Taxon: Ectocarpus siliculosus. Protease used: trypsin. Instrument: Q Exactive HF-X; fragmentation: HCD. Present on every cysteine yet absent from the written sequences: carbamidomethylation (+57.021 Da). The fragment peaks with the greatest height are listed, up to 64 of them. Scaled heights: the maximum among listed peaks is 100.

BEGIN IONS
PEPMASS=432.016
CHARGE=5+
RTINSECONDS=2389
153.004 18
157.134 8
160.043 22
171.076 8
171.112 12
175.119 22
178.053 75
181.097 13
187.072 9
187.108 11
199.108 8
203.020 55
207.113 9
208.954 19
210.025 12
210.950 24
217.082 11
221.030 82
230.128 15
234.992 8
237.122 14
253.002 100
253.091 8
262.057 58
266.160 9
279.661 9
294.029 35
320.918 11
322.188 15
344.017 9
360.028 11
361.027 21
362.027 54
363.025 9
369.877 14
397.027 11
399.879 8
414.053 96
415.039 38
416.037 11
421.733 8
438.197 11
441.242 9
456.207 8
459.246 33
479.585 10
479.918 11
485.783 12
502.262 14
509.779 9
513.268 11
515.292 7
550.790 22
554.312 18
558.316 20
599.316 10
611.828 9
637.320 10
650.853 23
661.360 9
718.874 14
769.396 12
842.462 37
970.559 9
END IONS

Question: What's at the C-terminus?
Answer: R (arginine).

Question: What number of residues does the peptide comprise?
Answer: Its length is 20 residues.

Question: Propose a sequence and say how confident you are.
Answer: AGEPTYTDVDHKGGGIVHFR
Chance of being right: 99%
Also possible: none close

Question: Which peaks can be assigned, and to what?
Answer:
* 175.119 = y1
* 230.128 = y3²⁺
* 279.661 = y4²⁺
* 322.188 = y2
* 369.877 = y10³⁺
* 421.733 = y8²⁺
* 438.197 = b5-H2O
* 441.242 = y12³⁺
* 456.207 = b5
* 459.246 = y3
* 479.585 = y13³⁺
* 479.918 = y13³⁺ isotope
* 485.783 = y9²⁺
* 513.268 = y14³⁺
* 554.312 = y10²⁺
* 558.316 = y4
* 611.828 = y11²⁺
* 661.360 = y12²⁺
* 718.874 = y13²⁺
* 769.396 = y14²⁺
* 842.462 = y8
* 970.559 = y9

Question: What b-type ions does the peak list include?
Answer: b5.

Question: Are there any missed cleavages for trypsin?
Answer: 1, namely after K12.

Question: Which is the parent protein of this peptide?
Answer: RRM domain-containing protein (Esi_0000_0324, D8LB97), residues 140 to 159.

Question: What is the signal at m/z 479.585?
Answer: The m/z 479.585 peak is y13³⁺, meaning the last 13 residues (DVDHKGGGIVHFR), charge 3+.